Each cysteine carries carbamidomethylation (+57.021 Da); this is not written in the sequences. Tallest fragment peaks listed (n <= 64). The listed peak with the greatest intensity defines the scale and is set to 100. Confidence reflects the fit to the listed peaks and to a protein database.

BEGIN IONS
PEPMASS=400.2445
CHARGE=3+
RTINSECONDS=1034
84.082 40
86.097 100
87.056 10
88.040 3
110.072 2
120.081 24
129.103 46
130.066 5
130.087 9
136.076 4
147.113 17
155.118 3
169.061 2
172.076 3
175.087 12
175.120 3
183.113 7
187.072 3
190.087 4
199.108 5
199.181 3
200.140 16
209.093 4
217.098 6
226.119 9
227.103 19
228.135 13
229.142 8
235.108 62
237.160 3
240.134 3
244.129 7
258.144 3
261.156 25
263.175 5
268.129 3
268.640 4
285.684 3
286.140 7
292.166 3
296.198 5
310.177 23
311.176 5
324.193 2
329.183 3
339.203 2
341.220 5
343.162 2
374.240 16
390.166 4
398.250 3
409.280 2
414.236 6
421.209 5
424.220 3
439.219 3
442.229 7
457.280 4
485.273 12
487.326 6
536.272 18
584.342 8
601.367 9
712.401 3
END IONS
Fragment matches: {"86.097": "imm(L/I)", "129.103": "y1-H2O", "84.082": "imm(K-NH3)", "261.156": "y2", "147.113": "y1", "374.240": "y3", "200.140": "b2", "485.273": "b5", "87.056": "imm(N)", "130.087": "y1-NH3", "601.367": "y5", "584.342": "y5-NH3", "286.140": "EGV internal", "244.129": "y2-NH3", "183.113": "b2-NH3", "487.326": "y4", "414.236": "KEGV internal", "341.220": "INL internal", "457.280": "a5", "268.129": "EGV-H2O internal", "329.183": "b3", "712.401": "b7"}
Best candidate: AKEGVINLLNK
Confidence: 0.99
Molecular formula: C53H95N15O16
Explained intensity: 54%
Bonds covered: 8 of 10
Protein match: Bacterioferritin (bfrB, A0A0K2G8K8)
Protein positions: 3-13
Neutral mass: 1197.712 Da
Stretches of unproven order: A1-K2, G4-V5

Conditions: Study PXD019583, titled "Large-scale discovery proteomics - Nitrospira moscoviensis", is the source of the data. Sample from Nitrospira moscoviensis. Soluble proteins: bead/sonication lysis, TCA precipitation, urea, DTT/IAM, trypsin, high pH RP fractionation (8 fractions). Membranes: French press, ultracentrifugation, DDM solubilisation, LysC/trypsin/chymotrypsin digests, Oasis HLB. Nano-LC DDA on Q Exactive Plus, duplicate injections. Sample details: strain: M-1; genome: NZ_CP011801.1; material: cells; medium: NOB mineral salts medium with nitrite; setting: membrane bioreactor, steady state; extract: membrane protein fraction (DDM solubilised). Digestion protease: trypsin.